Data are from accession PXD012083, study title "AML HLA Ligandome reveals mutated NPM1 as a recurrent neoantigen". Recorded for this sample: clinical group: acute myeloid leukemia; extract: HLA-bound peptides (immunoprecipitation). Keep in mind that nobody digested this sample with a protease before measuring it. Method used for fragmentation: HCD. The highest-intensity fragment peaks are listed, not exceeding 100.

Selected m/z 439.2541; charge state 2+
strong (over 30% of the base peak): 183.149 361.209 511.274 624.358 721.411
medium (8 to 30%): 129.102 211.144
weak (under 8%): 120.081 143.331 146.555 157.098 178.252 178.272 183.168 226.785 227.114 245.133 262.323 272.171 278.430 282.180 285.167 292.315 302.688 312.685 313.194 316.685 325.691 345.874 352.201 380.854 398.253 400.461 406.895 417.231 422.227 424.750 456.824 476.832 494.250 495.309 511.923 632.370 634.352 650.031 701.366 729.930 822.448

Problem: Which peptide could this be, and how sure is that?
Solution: GVPIAGRHA - 98%

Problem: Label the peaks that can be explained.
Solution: 129.102 a2; 157.098 b2; 183.149 int(PI-CO); 211.144 int(PI); 227.114 y2; 282.180 int(PIA); 285.167 int(AGR); 312.685 y6++; 361.209 y7++; 398.253 int(IAGR); 422.227 y4-H2O; 494.250 y5-NH3; 511.274 y5; 624.358 y6; 721.411 y7

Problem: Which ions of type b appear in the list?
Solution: b2.

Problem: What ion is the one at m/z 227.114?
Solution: m/z 227.114: y2, the last 2 residues (HA), charge 1+.